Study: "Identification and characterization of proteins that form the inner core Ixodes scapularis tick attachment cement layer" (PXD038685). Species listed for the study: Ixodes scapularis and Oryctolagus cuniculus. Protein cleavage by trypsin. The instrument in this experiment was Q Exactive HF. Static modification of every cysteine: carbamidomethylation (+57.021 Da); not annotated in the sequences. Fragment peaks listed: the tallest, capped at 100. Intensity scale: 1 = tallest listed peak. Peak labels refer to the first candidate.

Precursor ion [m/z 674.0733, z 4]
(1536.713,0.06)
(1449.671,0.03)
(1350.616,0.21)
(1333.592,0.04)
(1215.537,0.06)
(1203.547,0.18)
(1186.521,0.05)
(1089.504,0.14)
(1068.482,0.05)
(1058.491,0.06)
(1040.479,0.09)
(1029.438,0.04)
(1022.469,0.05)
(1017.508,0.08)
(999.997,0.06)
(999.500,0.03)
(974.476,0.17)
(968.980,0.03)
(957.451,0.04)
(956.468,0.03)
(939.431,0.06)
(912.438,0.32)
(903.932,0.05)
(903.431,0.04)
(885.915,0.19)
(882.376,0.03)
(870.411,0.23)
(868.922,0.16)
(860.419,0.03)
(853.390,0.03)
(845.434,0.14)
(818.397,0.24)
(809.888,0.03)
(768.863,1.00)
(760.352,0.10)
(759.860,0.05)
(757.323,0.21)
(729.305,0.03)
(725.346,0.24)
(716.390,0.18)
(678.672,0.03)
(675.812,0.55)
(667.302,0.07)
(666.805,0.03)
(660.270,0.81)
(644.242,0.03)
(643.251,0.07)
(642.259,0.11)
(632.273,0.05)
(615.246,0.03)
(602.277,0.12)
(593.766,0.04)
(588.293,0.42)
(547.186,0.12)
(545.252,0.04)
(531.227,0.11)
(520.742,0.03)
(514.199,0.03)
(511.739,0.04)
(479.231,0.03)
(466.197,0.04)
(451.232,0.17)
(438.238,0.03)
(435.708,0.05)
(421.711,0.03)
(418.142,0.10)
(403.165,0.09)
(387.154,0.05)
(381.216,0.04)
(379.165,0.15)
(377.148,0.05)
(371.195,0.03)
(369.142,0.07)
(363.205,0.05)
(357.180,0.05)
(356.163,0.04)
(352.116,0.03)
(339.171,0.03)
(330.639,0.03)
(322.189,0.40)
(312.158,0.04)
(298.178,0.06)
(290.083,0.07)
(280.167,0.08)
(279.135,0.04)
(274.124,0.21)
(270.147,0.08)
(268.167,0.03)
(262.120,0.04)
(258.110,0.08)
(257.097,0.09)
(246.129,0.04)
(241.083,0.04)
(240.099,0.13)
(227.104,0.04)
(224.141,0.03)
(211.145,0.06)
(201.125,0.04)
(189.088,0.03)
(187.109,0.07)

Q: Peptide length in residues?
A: 22 residues.

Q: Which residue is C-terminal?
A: Arginine, i.e. R.

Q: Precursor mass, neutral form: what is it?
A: Computed: 2692.264 Da. Method: (m/z − 1.00728) × 4.

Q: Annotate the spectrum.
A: 322.189 = y2 +FR; 451.232 = y3 +E; 588.293 = y4 +H; 716.390 = y5 +K; 845.434 = y6 +E; 974.476 = y7 +E; 1089.504 = y8 +D; 545.252 = y8(2+); 1203.547 = y9 +N; 602.277 = y9(2+); 1350.616 = y10 +F; 675.812 = y10(2+); 725.346 = y11(2+) +V; 1536.713 = y12 +S; 768.863 = y12(2+); 818.397 = y13(2+) +V; 868.922 = y14(2+) +T; 912.438 = y15(2+) +S; 968.980 = y16(2+) +L; 1017.508 = y17(2+) +P; 678.672 = y17(3+); 274.124 = b2 +LC; 403.165 = b3 +E; 531.227 = b4 +Q; 660.270 = b5 +E; 757.323 = b6 +P; 870.411 = b7 +L; 1058.491 = b9 +ST; 956.468 = y7-18; 479.231 = y7-17(2+); 1186.521 = y9-17; 593.766 = y9-17(2+); 1333.592 = y10-17; 666.805 = y10-18(2+); 667.302 = y10-17(2+); 759.860 = y12-18(2+); 760.352 = y12-17(2+); 809.888 = y13-17(2+); 903.431 = y15-18(2+); 903.932 = y15-17(2+); 514.199 = b4-17; 642.259 = b5-18; 853.390 = b7-17; 939.431 = b8-18; 1040.479 = b9-18; 246.129 = a2; 632.273 = a5; 187.109 = VS internal; 189.088 = ST internal; 201.125 = LS internal; 211.145 = PL internal; 227.104 = EP internal; 240.099 = EQ-18 internal; 258.110 = EQ internal; 262.120 = FN internal; 280.167 = PLS-18 internal; 290.083 = CE internal; 298.178 = PLS internal; 369.142 = EQE-18 internal; 377.148 = FND internal; 387.154 = EQE internal; 418.142 = CEQ internal; 547.186 = CEQE internal

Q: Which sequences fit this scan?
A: LCEQEPLSTVSVFNDEEKHEFR
How sure: very strong, 99%
Runners-up: none